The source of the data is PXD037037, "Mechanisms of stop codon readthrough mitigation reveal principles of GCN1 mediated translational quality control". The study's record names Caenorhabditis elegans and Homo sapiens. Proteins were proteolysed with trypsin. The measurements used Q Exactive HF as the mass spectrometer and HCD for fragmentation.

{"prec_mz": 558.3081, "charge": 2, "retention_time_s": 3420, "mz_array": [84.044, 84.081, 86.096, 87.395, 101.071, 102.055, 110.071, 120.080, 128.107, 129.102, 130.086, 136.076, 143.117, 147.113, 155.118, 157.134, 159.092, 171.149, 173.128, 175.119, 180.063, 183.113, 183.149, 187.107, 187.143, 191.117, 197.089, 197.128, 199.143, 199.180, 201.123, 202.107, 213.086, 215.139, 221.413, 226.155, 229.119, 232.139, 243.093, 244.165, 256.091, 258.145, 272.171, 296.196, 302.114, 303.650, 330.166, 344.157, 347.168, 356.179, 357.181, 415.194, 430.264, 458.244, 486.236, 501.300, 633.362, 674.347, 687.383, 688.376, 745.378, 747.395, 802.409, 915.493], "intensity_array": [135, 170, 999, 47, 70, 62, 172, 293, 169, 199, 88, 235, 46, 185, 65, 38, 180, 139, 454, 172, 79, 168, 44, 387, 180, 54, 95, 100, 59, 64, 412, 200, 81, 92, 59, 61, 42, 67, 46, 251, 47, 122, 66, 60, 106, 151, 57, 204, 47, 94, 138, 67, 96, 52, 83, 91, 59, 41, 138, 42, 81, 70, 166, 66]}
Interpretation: VTLDWAK[Carboxymethyl]PK
Probability correct: 75%
Annotated peaks:
  84.08 imm K-NH3
  86.10 imm L/I
  129.10 y1-H2O+
  130.09 y1-NH3+
  147.11 y1+
  159.09 imm W
  173.13 a2+
  183.11 b2-H2O+
  201.12 b2+
  226.16 y2-H2O+
  244.17 y2+
  296.20 b3-H2O+
  330.17 TLD internal
  415.19 LDW internal
  430.26 y3+
  458.24 y7++
  486.24 LDWA internal
  501.30 y4+
  687.38 y5+
  802.41 y6+
  915.49 y7+